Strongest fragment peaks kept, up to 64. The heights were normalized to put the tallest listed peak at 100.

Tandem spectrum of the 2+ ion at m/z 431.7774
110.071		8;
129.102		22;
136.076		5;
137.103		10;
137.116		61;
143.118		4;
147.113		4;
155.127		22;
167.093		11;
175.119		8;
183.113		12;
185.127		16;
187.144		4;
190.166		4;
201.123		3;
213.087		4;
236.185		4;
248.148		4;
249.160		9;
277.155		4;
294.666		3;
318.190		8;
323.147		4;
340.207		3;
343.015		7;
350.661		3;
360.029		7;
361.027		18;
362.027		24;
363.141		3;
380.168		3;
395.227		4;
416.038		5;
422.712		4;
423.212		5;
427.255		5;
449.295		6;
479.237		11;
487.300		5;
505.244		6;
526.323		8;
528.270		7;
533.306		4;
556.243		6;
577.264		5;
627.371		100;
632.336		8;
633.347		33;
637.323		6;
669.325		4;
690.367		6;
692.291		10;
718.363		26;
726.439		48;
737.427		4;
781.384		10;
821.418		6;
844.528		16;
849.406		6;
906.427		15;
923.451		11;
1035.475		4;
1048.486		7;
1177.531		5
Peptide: K(+8.01)VTVIER(+10.01)
Confidence: 99%
Chemical formula: C25[13C]12H69N5[15N]6O11; Share of listed intensity explained: 26%; Protein's organism: Homo sapiens; Precursor neutral mass: 861.540 Da
Fragment assignments: {"y1": 185.127, "y3": 427.255, "y4": 526.323, "y5": 627.371, "y6": 726.439, "b2": 236.185}

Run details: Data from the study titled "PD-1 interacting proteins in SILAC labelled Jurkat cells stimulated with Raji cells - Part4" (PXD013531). Sample species: Homo sapiens. Sample details: strain: Jurkat T cells with heavy-labelled Raji B cells; material: PD-1-OST affinity-purified complexes from cell lysate; extract: Strep-Tactin affinity purification. enzyme=trypsin. Instrument of acquisition: Orbitrap Fusion Lumos. The software merged each recognised isotope cluster into one peak at charge 1.